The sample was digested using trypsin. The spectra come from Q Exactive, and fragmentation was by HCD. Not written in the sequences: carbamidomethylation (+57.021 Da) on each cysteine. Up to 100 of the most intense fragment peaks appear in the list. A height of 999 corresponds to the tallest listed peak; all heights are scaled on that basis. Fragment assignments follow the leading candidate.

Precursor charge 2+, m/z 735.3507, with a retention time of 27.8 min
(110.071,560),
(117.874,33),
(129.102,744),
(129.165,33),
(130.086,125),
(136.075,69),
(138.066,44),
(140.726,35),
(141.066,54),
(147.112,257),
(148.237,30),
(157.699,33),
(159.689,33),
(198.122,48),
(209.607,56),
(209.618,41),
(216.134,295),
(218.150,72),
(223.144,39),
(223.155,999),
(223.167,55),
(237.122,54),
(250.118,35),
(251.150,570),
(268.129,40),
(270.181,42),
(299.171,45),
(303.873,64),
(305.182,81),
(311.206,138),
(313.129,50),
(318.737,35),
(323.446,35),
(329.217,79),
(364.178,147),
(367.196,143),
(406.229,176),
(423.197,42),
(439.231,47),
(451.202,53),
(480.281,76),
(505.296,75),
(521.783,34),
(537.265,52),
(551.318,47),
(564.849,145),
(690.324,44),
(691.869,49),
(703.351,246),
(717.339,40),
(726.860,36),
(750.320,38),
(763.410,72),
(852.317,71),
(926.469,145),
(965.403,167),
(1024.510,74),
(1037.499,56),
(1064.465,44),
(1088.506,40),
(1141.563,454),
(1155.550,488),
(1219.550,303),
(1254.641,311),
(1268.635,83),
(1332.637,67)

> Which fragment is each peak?
223.16 is a2+ | 129.10 is y1-H2O+ | 251.15 is b2+ | 110.07 is imm. H | 1155.55 is y10-CH4SO+ | 1219.55 is y10+ | 147.11 is y1+ | 703.35 is precursor-CH4SO++ | 406.23 is y4+ | 965.40 is b7+ | 364.18 is b3-H2O+ | 130.09 is y1-NH3+ | 1268.64 is y11-CH4SO+ | 305.18 is y3+ | 505.30 is y5+ | 1024.51 is y9-CH4SO+ | 218.15 is y2+ | 852.32 is b6+ | 136.08 is imm. Y | 1332.64 is y11+ | 1064.47 is b8+ | 1088.51 is y9+

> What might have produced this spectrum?
1. HIMCM(ox)YLVTSAK | 99%

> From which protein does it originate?
Titin (TTN, Q8WZ42), residues 4121 to 4132.

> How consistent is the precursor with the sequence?
Calculated m/z 735.3511 implies an error of -0.6 ppm.

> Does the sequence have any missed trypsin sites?
No missed cleavages.

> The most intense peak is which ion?
Peak m/z 223.155 -> a2+: the first 2 residues (HI), charge 1+, minus CO.